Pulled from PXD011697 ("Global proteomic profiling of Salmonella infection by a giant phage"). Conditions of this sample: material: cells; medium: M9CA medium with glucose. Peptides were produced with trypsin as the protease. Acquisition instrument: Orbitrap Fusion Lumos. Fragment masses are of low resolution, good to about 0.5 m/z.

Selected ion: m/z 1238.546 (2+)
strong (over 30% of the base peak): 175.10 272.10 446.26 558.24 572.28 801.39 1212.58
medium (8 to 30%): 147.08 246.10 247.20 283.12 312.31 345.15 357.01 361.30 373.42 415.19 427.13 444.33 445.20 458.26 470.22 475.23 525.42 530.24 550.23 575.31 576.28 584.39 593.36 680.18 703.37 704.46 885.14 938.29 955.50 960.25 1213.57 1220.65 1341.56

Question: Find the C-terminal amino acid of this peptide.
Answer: R, that is, arginine.

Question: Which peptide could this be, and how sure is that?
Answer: MDIDTNPANYEPNSINDNWPR
Posterior probability: 99%

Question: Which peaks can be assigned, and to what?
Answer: 175.10 -> y(1), 272.10 -> y(2), 458.26 -> y(3), 572.28 -> y(4), 801.39 -> y(6), 1212.58 -> y(10), 1341.56 -> y(11), 247.20 -> b(2), 475.23 -> b(4), 576.28 -> b(5), 885.14 -> y(15)-H2O 2+, 558.24 -> b(5)-H2O, 955.50 -> b(9)-NH3, 1213.57 -> y(10) M+1